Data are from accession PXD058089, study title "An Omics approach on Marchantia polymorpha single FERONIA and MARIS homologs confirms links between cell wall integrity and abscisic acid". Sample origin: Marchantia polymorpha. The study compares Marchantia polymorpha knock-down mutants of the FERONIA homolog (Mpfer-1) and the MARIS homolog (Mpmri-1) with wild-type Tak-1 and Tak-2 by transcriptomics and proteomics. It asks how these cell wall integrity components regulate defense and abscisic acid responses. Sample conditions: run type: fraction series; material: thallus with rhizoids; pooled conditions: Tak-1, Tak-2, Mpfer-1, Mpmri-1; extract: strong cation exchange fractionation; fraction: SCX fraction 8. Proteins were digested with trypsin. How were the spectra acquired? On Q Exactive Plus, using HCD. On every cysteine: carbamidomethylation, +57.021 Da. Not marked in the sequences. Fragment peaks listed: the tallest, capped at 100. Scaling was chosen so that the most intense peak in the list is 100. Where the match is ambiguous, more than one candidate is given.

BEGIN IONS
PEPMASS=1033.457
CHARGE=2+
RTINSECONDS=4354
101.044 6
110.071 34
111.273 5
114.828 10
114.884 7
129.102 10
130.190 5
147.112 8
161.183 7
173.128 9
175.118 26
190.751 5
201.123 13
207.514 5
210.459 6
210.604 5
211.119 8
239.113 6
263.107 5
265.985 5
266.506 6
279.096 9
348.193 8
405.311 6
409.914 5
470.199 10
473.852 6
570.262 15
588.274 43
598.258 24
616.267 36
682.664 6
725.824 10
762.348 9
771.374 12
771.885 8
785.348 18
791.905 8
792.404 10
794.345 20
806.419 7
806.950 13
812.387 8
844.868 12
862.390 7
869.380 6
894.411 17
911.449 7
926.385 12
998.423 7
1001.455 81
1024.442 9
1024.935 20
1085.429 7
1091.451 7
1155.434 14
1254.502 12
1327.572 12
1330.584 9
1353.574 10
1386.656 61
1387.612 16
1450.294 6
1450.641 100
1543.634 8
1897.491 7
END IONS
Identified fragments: 175.118 -> y(1) +R, 869.380 -> y(6), 926.385 -> y(7) +G, 1155.434 -> y(9) +ND, 1254.502 -> y(10) +V, 1353.574 -> y(11) +V, 1450.641 -> y(12) +P, 725.824 -> y(12)²⁺, 794.345 -> y(13)²⁺ +H, 844.868 -> y(14)²⁺ +T, 894.411 -> y(15)²⁺ +V, 279.096 -> b(2) +YD, 616.267 -> b(5) +VTH, 812.387 -> b(7) +PV, 911.449 -> b(8) +V, 1091.451 -> y(9)-CH4SO, 762.348 -> y(13)-CH4SO²⁺, 785.348 -> y(13)-H2O²⁺, 598.258 -> b(5)-H2O, 588.274 -> a(5), 1001.455 -> precursor-CH4SO²⁺, 1024.442 -> precursor-H2O²⁺, 1024.935 -> precursor-NH3²⁺, 173.128 -> VT-CO internal, 201.123 -> VT internal, 211.119 -> TH-CO internal, 239.113 -> TH internal, 110.071 -> Imm-H
Proposed peptide: YDVTHPVVNDGEM(+15.99)TMWR, 0.50 or YDVTHPVVNDGEMTM(+15.99)WR, 0.45
Same sequence; the site is what is uncertain.
Observed mass: 2064.899 Da